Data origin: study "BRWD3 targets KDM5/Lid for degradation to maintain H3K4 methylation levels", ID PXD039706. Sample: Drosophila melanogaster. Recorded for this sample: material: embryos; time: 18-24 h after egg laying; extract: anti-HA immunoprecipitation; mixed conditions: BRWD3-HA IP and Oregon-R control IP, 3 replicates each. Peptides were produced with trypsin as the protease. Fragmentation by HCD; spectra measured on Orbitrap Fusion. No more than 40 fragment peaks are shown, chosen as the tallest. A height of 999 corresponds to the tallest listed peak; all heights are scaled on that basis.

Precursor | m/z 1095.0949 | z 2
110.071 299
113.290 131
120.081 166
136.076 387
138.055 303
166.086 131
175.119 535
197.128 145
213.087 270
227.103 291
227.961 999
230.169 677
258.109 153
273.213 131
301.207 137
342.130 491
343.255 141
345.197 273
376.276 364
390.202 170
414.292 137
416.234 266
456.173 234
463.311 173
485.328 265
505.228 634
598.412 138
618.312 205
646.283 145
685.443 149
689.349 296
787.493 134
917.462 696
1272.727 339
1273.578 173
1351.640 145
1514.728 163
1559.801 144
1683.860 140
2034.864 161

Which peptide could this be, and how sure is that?
[TMT6plex]-C[Carbamidomethyl]DLALDPEIEEVISK[TMT6plex] (prob. 99%)

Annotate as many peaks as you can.
230.169 [whole tag], 342.130 [int DPE], 376.276 [y1], 390.202 [b1], 463.311 [y2], 505.228 [b2], 618.312 [b3], 689.349 [b4], 917.462 [b6], 1272.727 [y9], 1514.728 [b11]

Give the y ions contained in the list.
y1, y2 and y9.